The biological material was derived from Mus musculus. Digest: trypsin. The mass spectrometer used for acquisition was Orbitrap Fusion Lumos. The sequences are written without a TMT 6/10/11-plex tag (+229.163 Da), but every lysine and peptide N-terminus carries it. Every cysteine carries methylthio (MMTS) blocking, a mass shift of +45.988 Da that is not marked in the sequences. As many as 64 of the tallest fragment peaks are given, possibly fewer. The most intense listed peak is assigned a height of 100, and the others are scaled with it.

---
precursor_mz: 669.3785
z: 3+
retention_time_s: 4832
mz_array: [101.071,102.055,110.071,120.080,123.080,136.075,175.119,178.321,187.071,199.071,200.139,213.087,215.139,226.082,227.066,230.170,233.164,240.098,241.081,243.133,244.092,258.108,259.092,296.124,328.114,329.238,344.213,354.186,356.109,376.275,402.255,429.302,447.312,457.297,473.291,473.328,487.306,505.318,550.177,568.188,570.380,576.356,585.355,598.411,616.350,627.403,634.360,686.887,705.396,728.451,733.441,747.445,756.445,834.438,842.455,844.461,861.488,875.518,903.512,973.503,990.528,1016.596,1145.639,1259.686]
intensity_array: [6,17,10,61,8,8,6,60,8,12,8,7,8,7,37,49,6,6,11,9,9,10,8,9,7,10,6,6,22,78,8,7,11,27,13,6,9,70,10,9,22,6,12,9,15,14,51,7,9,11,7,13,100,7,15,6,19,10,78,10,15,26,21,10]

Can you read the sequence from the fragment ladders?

The precursor, m/z 669.3785 with charge state 3+, has neutral mass 2005.114 Da.

y-ion series, C-terminus onward, starting at 19.018 (water plus a proton):
y1 376.275: +357.257 = K(+229.16)
y2 505.318: +129.043 = E
y3 634.360: +129.042 = a mass that would fit E
y4 747.445: +113.085 = L/I
y5 861.488: +114.043 = N
y6 990.528: +129.040 = E
Going from the last y ion to the whole peptide (MH+): 1015.59 = residues not identified by this step

b ladder, read from the N-terminal end, beginning with a proton (1.007):
b1 329.238: +328.231 = V with the terminal +229.16
b2 457.297: +128.059 = Q
b3 570.380: +113.083 = L/I
b4 627.403: +57.023 = G
b5 756.445: +129.042 = E
b6 903.512: +147.067 = F
b7 1016.596: +113.084 = L/I
b8 1145.639: +129.043 = E
b9 1259.686: +114.047 = N

Partial sequence: VQLGEFLENL<gap 129.042>EK. I and L are not distinguished.

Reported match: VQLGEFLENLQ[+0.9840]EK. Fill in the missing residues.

129.042 Da is Q[+0.9840], whose residues add up to 129.043.
Peptide mass: 2005.114 Da (calculated).

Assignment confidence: confident, 99%
Fragment matches:
* 101.071 = imm. Q
* 102.055 = imm. E
* 120.080 = imm. F
* 187.071 = int GE
* 215.139 = int LE-28
* 226.082 = int EN-18
* 230.170 = tag ion
* 241.081 = int Q[+0.9840]E-18
* 243.133 = int LE
* 244.092 = int EN
* 259.092 = int Q[+0.9840]E
* 329.238 = b1
* 376.275 = y1
* 429.302 = a2
* 457.297 = b2
* 487.306 = y2-18
* 505.318 = y2
* 570.380 = b3
* 616.350 = y3-18
* 627.403 = b4
* 634.360 = y3
* 728.451 = a5
* 747.445 = y4
* 756.445 = b5
* 844.461 = y5-17
* 861.488 = y5
* 875.518 = a6
* 903.512 = b6
* 973.503 = y6-17
* 990.528 = y6
* 1016.596 = b7
* 1145.639 = b8
* 1259.686 = b9